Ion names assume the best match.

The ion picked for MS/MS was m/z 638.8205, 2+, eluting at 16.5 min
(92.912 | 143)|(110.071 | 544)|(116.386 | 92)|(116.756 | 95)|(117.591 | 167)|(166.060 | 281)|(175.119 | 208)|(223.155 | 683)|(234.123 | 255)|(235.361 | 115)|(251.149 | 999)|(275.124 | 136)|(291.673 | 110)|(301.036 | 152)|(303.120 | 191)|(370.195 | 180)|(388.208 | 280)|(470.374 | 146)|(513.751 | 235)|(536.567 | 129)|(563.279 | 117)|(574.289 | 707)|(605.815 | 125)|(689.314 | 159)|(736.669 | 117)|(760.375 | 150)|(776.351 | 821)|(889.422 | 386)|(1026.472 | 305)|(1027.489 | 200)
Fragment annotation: y(1) 175.119; y(6) 574.289; y(7) 689.314; y(8) 776.351; y(9) 889.422; y(10)++ 513.751; b(2) 251.149; b(3) 388.208; b(7) 760.375; b(3)-H2O 370.195; a(2) 223.155; int. HH 275.124; imm. H 110.071
Leading candidate: LHHISN[+0.9840]GGLGDR
P(correct): 99%
Molecular formula: C53H85N19O18; Cleavages seen: 7 of 11; Protein's organism: Nitrospira moscoviensis; Observed mass: 1275.626 Da

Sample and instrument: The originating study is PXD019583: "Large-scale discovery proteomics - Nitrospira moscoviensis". Source organism: Nitrospira moscoviensis. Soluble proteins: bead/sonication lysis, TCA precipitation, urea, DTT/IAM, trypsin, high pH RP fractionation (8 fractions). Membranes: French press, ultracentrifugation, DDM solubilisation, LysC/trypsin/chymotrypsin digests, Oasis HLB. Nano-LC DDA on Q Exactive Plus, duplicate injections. The sample: run type: fraction series; strain: M-1; genome: NZ_CP011801.1; material: cells; medium: NOB mineral salts medium with nitrite; setting: membrane bioreactor, steady state; extract: soluble protein fraction, high pH reversed-phase fractionated; fraction: high pH fraction 8. Proteins were subjected to digestion with trypsin.